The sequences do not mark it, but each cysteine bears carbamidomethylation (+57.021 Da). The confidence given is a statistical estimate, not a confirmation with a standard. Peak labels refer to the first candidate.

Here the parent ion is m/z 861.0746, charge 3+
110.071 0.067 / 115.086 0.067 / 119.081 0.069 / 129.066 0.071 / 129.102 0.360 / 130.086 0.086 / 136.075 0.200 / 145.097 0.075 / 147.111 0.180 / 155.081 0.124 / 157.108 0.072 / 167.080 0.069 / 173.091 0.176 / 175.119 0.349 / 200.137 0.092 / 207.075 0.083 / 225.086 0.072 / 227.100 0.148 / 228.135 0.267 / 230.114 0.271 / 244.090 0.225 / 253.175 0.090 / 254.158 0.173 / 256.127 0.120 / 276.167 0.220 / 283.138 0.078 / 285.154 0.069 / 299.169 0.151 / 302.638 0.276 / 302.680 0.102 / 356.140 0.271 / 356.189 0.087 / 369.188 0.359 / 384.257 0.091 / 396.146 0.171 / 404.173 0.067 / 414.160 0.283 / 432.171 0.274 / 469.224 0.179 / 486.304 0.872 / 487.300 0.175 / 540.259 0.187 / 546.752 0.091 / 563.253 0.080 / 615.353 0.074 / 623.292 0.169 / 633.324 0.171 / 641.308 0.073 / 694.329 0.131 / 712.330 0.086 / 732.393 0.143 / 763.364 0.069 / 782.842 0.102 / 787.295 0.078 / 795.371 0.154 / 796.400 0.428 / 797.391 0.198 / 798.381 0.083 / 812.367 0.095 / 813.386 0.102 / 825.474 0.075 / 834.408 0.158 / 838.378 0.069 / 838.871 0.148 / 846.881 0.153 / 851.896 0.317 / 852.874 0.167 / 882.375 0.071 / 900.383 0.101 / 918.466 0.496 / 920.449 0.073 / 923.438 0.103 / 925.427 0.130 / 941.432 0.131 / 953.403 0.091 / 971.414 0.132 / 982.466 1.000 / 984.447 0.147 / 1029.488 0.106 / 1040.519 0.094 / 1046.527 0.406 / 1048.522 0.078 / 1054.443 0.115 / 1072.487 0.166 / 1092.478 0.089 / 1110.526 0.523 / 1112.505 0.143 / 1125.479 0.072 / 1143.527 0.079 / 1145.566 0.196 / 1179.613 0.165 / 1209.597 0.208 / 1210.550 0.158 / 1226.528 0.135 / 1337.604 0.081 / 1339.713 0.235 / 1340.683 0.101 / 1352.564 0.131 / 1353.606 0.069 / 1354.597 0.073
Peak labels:
175.119	y1
276.167	y2
486.304	y4
796.400	y6
925.427	y7
982.466	y8
1110.526	y9
1209.597	y10
129.066	b2
244.090	b3
432.171	b5
787.295	b8
900.383	b9
971.414	b10
1072.487	b11
1143.527	b12
157.108	y1-H2O
918.466	y8-CH4SO
1046.527	y9-CH4SO
546.752	y9-H2O²⁺
797.391	y14-NH3²⁺
414.160	b5-H2O
882.375	b9-H2O
953.403	b10-H2O
1354.597	b14-H2O
285.154	internal-VQG
136.075	imm. Y
Ranking:
1. AGDSTPEELATATQVQGEYM[+15.9949]PITR: 0.99
Chemical formula: C108H173N29O42S
Theoretical neutral mass: 2580.2014 Da
Share of listed intensity explained: 41%
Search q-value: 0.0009
Species: Brachypodium distachyon
Measured neutral mass: 2580.202 Da

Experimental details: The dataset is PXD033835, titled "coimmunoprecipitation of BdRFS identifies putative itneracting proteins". Species: Brachypodium distachyon. Conditions of this sample: material: leaf; health: healthy; extract: co-immunoprecipitation eluate, in-gel trypsin digest. Cleaved with trypsin. Fragment spectra were generated by HCD and measured on Q Exactive HF.